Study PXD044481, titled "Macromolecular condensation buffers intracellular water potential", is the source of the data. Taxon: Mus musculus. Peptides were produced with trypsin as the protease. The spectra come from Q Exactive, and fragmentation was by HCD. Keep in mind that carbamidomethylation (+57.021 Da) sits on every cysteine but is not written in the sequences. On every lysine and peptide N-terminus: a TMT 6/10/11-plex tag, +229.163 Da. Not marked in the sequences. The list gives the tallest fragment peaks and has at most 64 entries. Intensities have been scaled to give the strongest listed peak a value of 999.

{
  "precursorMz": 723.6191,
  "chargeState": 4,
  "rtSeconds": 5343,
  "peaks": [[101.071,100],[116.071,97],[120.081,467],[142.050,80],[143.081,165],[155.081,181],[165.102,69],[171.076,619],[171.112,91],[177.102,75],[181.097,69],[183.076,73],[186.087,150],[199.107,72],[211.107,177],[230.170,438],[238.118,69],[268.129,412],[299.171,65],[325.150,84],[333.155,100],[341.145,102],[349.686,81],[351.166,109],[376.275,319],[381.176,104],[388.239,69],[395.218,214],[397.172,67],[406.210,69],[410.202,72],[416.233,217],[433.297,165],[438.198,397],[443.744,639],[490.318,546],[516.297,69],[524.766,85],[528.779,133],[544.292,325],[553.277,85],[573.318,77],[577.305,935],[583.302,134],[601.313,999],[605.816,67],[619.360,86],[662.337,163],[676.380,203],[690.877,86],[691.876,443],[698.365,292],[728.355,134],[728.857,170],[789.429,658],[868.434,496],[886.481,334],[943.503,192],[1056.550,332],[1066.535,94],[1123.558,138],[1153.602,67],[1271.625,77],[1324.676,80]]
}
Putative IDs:
1) GEQGPP[Oxidation]GPTGFQGLP[Oxidation]GPP[Oxidation]GPP[Oxidation]GEGGK | 75%
Fragment ions: 101.071 = imm. Q, 120.081 = imm. F, 143.081 = int. P[Oxidation]G-CO, 155.081 = int. GP, 171.076 = int. P[Oxidation]G, 171.112 = int. GL, 181.097 = int. PT-H2O, 186.087 = int. QG, 199.107 = int. PT, 211.107 = int. PP[Oxidation], 230.170 = tag ion, 268.129 = int. GPP[Oxidation], 299.171 = int. QGL, 325.150 = int. GPP[Oxidation]G, 333.155 = int. GFQ, 376.275 = y1, 381.176 = int. P[Oxidation]GPP[Oxidation], 388.239 = a2, 395.218 = y6(2+), 397.172 = int. PP[Oxidation]GE, 416.233 = b2, 433.297 = y2, 438.198 = int. P[Oxidation]GPP[Oxidation]G, 443.744 = y7(2+), 490.318 = y3, 516.297 = a3, 528.779 = y9(2+), 544.292 = b3, 573.318 = a4, 577.305 = y10(2+), 583.302 = b4-H2O, 601.313 = b4, 605.816 = y11(2+), 619.360 = y4, 662.337 = y12(2+), 676.380 = y5, 698.365 = b5, 789.429 = y6, 868.434 = b7, 886.481 = y7, 943.503 = y8, 1056.550 = y9, 1066.535 = b9, 1123.558 = b10, 1153.602 = y10